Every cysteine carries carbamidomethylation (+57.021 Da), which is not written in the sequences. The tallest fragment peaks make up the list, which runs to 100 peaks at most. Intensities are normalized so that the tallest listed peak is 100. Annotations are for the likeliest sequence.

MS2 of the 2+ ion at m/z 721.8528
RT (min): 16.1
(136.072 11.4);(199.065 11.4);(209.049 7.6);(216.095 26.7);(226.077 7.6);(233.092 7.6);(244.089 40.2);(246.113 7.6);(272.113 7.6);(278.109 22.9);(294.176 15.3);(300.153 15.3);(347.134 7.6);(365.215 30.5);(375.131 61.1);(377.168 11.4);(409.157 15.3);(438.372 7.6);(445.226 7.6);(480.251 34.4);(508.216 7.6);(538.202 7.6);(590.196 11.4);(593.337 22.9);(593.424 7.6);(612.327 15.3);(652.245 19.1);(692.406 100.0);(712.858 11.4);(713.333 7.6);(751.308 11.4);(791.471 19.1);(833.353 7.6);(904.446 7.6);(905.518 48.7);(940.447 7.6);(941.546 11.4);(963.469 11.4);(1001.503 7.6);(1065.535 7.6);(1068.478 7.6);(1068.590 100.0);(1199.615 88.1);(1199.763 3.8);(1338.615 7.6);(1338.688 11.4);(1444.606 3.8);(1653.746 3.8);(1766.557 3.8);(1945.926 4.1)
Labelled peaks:
294.176: y2 +FK
365.215: y3 +A
480.251: y4 +D
593.337: y5 +I
692.406: y6 +V
791.471: y7 +V
905.518: y8 +N
1068.590: y9 +Y
1199.615: y10 +M
244.089: b2 +NE
375.131: b3 +M
538.202: b4 +Y
652.245: b5 +N
751.308: b6 +V
963.469: b8 +VI
833.353: b7-NH3
216.095: a2
347.134: a3
712.858: prec-H2O++
713.333: prec-NH3++
409.157: int(MYN)
Call: NEMYNVVIDAFK, probability 99%
Modifications: none | Elemental formula: C65H99N15O20S | Error: -0.1 ppm | Observed mass: 1441.691 Da | Stretches of unproven order: N1-E2, F11-K12

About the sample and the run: The origin of the sample is Arabidopsis thaliana. Conditions of this sample: material: seedlings, GFP immunoprecipitate; extract: anti-GFP co-immunoprecipitation. Digestion was done with trypsin. MS used: TripleTOF 5600.